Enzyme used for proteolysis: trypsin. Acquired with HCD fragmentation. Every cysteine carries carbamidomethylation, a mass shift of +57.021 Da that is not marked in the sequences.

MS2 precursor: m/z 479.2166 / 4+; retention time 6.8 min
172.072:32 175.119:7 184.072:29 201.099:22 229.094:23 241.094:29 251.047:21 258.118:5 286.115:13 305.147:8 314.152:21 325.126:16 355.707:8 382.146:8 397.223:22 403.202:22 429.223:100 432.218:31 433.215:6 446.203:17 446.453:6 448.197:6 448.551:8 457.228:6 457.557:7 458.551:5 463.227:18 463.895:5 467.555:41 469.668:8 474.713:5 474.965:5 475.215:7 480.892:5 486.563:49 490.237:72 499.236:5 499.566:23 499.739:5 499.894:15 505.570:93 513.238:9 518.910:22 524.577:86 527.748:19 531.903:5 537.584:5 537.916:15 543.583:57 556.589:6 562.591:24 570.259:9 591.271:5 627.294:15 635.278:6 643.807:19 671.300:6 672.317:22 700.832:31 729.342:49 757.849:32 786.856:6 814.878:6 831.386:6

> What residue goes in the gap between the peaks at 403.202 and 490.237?
Delta = 87.035; match: serine (S) (residue mass 87.032).

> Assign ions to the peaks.
mz,ion
172.072,b(3)
175.119,y(1)
201.099,a(4)
229.094,b(4)
258.118,a(5)
286.115,b(5)
305.147,y(6)-H2O++
314.152,y(6)++
325.126,b(6)-H2O
382.146,b(7)-H2O
403.202,y(4)
448.197,b(14)-NH3++
448.551,y(15)+++
467.555,y(16)+++
474.713,prec-H2O++++
474.965,prec-NH3++++
475.215,prec-NH3++++ isotope
486.563,y(17)+++
490.237,y(5)
505.570,y(18)+++
524.577,y(19)+++
543.583,y(20)+++
562.591,y(21)+++
627.294,y(6)
635.278,b(19)-H2O++
643.807,y(14)++
672.317,y(15)++
700.832,y(16)++
729.342,y(17)++
757.849,y(18)++
814.878,y(20)++
831.386,y(8)

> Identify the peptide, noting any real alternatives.
GGGGGGGGGGGGGR[Methyl]GGGGFHSGGNR
Assignment confidence: very strong
Next best: none found

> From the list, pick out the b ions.
b3, b4 and b5.

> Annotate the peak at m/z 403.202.
The signal at m/z 403.202 corresponds to y(4), namely the last 4 residues (GGNR), charge 1+.

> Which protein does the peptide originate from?
rRNA 2'-O-methyltransferase fibrillarin (FBL, P22087), residues 46 to 70.

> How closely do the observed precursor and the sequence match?
Using the theoretical m/z of 479.2169, one obtains an error of -0.6 ppm.